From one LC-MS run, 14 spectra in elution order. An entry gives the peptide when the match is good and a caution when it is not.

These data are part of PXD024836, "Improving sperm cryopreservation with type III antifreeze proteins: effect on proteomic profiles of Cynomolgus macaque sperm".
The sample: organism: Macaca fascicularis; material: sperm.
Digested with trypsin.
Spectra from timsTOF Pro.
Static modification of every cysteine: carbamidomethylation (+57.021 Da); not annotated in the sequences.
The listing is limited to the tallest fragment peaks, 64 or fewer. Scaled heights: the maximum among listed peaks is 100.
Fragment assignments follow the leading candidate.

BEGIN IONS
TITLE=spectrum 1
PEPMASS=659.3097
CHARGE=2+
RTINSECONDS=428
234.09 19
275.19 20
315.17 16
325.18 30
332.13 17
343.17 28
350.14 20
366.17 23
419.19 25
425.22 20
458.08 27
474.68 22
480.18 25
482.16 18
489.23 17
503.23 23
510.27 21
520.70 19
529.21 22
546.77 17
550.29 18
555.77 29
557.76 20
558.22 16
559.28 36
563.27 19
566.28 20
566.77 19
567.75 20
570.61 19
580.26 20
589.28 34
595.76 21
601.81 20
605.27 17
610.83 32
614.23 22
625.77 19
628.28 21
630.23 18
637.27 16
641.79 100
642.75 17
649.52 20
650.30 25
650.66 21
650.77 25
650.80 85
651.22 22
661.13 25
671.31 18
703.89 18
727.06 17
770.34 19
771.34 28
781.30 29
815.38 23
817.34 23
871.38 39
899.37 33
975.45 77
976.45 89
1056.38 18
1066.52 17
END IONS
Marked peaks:
  975.45 y8
  566.28 y9^2
  343.17 b3
  770.34 b7
  899.37 b8
  557.76 y9-NH3^2
  315.17 a3
  871.38 a8
  650.30 prec-H2O^2
  650.80 prec-NH3^2
  976.45 y8+i
Proposed peptides:
#1 GERPSNEEIMR: 0.55
#2 something else: 0.45
Observed mass: 1316.605 Da

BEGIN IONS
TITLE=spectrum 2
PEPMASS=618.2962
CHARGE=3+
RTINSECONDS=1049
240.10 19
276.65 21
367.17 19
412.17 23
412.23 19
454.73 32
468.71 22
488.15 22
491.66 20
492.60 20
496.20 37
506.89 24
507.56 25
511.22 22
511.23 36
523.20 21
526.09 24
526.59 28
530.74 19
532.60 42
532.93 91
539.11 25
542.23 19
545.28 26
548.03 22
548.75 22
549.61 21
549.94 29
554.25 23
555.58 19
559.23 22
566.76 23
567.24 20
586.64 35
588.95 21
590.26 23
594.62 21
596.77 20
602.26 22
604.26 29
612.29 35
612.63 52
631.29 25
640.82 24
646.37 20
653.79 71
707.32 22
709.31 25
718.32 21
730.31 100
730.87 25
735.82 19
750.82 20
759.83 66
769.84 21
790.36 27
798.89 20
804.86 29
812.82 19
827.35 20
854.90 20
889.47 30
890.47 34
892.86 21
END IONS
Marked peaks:
  646.37 y6
  889.47 y8
  532.60 y14^3
  594.62 y16^3
  567.24 b6
  730.31 b7
  827.35 b8
  511.23 b10^2
  604.26 b11^2
  653.79 b12^2
  718.32 b13^2
  240.10 b3-H2O
  709.31 b13-H2O^2
  759.83 b14-H2O^2
  612.29 prec-H2O^3
  612.63 prec-NH3^3
  890.47 y8+i
Proposed peptides:
#1 AGEHTAYPHGWVETAVK: 0.40
#2 something else: 0.60
Observed mass: 1851.867 Da

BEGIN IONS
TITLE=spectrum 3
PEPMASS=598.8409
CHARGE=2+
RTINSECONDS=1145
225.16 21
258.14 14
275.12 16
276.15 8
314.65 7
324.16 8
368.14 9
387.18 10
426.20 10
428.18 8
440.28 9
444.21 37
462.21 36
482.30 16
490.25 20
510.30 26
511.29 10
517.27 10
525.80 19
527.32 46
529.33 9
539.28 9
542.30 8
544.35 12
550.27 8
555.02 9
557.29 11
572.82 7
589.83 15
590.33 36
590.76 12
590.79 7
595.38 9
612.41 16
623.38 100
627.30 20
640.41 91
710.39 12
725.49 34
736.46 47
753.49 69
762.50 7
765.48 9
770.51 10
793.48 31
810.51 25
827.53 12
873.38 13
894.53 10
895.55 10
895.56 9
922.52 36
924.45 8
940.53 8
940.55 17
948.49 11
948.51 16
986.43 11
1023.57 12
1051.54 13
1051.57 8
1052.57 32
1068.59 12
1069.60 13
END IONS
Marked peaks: none made
Proposed peptides: not identified
Observed mass: 1195.667 Da

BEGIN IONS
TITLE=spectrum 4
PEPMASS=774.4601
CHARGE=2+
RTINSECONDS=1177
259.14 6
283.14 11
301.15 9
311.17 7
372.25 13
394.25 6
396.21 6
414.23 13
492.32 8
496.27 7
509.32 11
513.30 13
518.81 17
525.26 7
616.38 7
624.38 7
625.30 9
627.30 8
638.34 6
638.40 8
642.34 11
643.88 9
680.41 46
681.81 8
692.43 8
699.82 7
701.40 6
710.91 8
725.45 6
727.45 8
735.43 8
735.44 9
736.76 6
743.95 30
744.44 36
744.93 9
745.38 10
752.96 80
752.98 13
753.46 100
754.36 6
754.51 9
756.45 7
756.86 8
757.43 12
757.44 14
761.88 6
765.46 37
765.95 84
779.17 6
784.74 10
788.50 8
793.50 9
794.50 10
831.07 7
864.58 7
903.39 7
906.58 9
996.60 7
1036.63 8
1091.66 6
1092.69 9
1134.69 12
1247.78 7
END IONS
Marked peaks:
  509.32 y4
  680.41 y5
  793.50 y6
  906.58 y7
  1134.69 y9
  1247.78 y10
  624.38 y10^2
  301.15 b3
  414.23 b4
  513.30 b5
  642.34 b6
  283.14 b3-H2O
  496.27 b5-NH3
  625.30 b6-NH3
  643.88 b11-H2O^2
  765.46 prec-H2O^2
  765.95 prec-NH3^2
Proposed peptides:
#1 QTALVELLK(+43.01)HKPK: 0.80
#2 QTALVELLKHK(+43.01)PK: 0.05
#3 something else: 0.15
Observed mass: 1546.906 Da

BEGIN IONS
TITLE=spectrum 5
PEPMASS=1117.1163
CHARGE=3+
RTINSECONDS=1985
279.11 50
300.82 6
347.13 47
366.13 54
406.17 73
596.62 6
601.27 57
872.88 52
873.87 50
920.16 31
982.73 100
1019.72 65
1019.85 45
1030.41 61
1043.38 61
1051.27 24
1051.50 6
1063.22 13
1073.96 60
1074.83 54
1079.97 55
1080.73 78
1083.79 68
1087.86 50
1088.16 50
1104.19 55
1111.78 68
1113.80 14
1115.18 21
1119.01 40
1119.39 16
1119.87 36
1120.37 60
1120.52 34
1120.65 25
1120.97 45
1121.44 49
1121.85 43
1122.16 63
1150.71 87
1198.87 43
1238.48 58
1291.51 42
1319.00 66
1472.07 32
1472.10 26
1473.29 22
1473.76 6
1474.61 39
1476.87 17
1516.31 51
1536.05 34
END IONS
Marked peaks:
  872.88 y15^2
  1238.48 y21^2
  1472.10 y25^2
  406.17 b3
Proposed peptides:
#1 NYQPPLCQECPGCPSPCGEHISCAECLK at M+1: 0.60
#2 something else: 0.40
Observed mass: 3348.327 Da (M+1 peak)

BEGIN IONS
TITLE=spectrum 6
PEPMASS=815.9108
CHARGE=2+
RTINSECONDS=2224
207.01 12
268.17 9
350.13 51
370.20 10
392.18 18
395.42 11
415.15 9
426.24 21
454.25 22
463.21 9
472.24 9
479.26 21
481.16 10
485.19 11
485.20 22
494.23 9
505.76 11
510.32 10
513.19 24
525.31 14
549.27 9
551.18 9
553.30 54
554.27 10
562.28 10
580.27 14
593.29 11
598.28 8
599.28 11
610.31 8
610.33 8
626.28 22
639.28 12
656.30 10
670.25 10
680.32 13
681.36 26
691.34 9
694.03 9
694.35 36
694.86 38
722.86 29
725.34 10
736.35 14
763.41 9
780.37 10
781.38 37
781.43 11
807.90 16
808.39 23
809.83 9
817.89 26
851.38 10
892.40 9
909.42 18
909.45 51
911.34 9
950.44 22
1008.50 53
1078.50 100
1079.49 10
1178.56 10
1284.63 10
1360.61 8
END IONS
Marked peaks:
  736.35 y7
  851.38 y8
  950.44 y9
  1078.50 y11
  694.35 y14^2
  722.86 y15^2
  454.25 b4
  553.30 b5
  610.33 b6
  681.36 b7
  426.24 a4
  525.31 a5
  694.86 y14^2+i
Proposed peptides:
#1 WGPLVGAVDQGTSSTR: 0.99
Mass error: -2.5 ppm
Observed mass: 1629.807 Da
Residues whose order the peaks leave open: P3-L4, Q10-R16

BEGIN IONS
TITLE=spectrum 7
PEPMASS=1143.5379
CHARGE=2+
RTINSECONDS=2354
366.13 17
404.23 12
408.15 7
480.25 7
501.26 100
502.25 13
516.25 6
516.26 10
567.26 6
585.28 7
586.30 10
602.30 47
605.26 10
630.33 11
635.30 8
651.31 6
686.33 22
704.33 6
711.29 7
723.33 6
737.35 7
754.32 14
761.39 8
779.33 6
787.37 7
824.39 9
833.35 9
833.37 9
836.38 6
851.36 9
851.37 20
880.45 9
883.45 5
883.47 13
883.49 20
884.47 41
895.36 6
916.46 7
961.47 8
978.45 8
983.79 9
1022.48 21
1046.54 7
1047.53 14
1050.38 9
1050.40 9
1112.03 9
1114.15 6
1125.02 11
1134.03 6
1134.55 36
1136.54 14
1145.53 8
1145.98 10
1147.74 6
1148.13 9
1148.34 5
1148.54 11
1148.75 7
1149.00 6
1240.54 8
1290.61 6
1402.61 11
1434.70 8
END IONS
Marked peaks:
  501.26 y4
  602.30 y5
  883.49 y8
  1046.54 y9
  1434.70 y12
  516.26 b5
  704.33 b7
  851.37 b8
  1402.61 b12
  585.28 b6-H2O
  686.33 b7-H2O
  833.37 b8-H2O
  1134.03 prec-H2O^2
  1134.55 prec-NH3^2
Proposed peptides:
#1 ELATTSTM(+15.99)PYQYPALTPEQK at M+1: 0.65
#2 ELATTSTM(+15.99)PYQ(+0.98)YPALTPEQK: 0.10
#3 something else: 0.25
Observed mass: 2285.061 Da (M+1 peak)

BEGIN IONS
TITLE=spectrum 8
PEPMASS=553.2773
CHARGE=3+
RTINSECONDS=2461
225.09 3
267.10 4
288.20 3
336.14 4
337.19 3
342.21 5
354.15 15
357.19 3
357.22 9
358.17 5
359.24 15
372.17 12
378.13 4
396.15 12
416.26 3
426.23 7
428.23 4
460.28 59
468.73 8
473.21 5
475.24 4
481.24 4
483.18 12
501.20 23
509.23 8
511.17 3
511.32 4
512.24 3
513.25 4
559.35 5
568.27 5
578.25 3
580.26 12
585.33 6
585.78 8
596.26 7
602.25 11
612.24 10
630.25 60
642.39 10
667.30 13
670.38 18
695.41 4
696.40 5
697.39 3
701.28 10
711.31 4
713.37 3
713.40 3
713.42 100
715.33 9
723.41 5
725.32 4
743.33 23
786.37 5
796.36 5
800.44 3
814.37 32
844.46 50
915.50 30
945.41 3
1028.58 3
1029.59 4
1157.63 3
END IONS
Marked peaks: none made
Proposed peptides: no reliable match
Observed mass: 1656.810 Da

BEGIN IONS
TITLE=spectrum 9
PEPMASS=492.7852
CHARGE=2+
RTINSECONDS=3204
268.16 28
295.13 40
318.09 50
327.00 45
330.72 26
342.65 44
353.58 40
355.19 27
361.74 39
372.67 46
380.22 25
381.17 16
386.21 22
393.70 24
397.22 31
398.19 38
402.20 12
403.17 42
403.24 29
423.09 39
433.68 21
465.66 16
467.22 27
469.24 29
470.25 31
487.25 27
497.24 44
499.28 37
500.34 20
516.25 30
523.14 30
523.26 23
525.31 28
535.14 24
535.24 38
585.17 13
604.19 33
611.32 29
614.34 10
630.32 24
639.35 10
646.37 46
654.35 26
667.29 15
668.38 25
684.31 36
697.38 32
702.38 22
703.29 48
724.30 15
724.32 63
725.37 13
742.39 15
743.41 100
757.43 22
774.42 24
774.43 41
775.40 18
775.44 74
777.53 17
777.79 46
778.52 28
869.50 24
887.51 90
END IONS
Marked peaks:
  774.43 y8
  887.51 y9
  268.16 b3
  355.19 b4
  525.31 b6
  654.35 b7
  725.37 b8
  869.50 y9-H2O
  697.38 a8
Proposed peptides:
#1 PLGSAVEAIK: 0.85
#2 something else: 0.15
Mass error: -9.4 ppm
Observed mass: 983.556 Da
Residues whose order the peaks leave open: A5-V6, I9-K10

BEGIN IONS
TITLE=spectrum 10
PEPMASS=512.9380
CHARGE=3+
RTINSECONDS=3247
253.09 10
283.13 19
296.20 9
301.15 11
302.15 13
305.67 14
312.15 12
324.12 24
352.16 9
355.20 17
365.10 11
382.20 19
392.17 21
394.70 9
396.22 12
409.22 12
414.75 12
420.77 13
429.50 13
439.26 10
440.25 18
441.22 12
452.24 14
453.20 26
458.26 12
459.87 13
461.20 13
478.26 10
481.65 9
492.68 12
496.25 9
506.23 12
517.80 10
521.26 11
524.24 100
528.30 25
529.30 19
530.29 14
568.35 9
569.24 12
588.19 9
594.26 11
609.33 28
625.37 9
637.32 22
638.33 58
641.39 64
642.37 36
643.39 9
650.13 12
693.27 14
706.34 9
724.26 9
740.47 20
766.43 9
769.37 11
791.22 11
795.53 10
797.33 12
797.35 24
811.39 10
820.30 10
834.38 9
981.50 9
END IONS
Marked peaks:
  528.30 y5
  641.39 y6
  740.47 y7
  453.20 b4
  524.24 b5
  637.32 b6
  797.35 b7
  439.26 y4-H2O
  440.25 y4-NH3
  506.23 b5-H2O
  496.25 b9-H2O^2
  609.33 a6
  324.12 internal-HDA
Proposed peptides:
#1 SLHDALCVLAQT(-18.01)VK: 0.40
#2 something else: 0.60
Observed mass: 1535.792 Da

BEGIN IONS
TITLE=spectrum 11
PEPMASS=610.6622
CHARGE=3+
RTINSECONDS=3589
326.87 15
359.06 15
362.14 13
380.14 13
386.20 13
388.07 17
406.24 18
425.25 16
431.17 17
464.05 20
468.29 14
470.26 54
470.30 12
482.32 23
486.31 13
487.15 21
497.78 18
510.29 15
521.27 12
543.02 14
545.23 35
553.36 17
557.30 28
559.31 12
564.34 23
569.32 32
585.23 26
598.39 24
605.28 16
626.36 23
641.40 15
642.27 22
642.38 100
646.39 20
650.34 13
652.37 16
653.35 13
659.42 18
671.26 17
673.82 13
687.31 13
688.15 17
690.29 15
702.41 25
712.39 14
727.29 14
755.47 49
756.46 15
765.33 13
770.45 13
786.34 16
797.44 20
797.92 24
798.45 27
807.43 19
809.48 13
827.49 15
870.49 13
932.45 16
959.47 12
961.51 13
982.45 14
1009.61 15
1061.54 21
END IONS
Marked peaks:
  470.26 y4
  569.32 y5
  797.44 y7
  1061.54 y9
  557.30 b5
  870.49 b8
  652.37 b6-H2O
  653.35 b6-NH3
Proposed peptides:
#1 K(+43.01)GINTLVTYDLVPEPK: 0.40
#2 something else: 0.60
Observed mass: 1828.965 Da

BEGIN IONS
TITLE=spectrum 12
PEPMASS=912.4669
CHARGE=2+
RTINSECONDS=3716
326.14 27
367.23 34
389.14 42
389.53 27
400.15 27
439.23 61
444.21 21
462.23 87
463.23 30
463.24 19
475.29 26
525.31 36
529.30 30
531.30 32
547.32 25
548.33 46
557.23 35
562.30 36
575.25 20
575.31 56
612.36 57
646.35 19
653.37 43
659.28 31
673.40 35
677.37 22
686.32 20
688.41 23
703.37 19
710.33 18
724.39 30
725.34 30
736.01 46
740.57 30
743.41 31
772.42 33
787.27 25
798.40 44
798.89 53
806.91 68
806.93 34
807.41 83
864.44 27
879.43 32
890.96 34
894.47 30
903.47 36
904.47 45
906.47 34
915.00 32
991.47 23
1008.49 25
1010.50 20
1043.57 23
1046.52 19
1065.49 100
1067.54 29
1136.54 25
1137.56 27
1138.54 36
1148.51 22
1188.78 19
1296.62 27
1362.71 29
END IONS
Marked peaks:
  864.44 y8
  1008.49 y10
  1136.54 y12
  1362.71 y14
  462.23 b4
  575.31 b5
  688.41 b6
  991.47 y10-NH3
  547.32 a5
  903.47 prec-H2O^2
Proposed peptides:
#1 FSNIILAGGSTSFPGLDK: 0.70
#2 something else: 0.30
Observed mass: 1822.919 Da

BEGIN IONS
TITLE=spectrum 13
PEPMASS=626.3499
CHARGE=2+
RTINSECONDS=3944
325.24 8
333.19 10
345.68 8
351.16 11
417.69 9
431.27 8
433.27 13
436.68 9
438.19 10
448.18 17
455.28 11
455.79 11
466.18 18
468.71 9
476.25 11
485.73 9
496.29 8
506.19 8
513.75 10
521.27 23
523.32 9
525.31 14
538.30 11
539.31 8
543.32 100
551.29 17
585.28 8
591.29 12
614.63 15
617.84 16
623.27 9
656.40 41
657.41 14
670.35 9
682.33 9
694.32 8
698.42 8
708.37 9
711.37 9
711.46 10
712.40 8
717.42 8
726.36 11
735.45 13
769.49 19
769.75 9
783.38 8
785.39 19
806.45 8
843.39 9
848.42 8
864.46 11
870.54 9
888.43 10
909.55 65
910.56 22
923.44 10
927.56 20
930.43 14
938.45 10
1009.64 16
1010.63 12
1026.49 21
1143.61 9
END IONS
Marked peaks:
  333.19 y2
  543.32 y4
  656.40 y5
  769.49 y6
  870.54 y7
  927.56 y8
  806.45 b8
  909.55 y8-H2O
  455.28 y8-H2O^2
  466.18 b5-NH3
  617.84 prec-NH3^2
Proposed peptides:
#1 D(-18.01)QVGTLLPLWK: 0.65
#2 DQVGT(-18.01)LLPLWK: 0.20
#3 something else: 0.15
Observed mass: 1250.685 Da

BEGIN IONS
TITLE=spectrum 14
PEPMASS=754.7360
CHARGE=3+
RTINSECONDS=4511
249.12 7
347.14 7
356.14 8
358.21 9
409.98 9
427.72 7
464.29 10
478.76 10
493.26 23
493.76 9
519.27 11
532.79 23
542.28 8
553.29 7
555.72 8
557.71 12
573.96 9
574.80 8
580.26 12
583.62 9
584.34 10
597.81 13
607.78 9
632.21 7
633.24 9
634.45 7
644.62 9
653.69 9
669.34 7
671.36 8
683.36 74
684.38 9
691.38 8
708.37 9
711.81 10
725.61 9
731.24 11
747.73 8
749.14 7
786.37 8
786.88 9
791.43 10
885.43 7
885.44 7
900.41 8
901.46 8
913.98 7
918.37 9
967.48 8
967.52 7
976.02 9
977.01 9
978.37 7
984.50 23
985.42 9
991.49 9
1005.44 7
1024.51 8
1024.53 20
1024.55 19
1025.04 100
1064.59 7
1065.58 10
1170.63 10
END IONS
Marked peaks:
  427.72 y7^2
  967.52 y8
  1064.59 y9
  532.79 y9^2
  976.02 y16^2
  1024.55 y17^2
  683.36 b6
Proposed peptides:
#1 TLPEELRPYVPLFCSVLTK: 0.60
#2 something else: 0.40
Observed mass: 2261.186 Da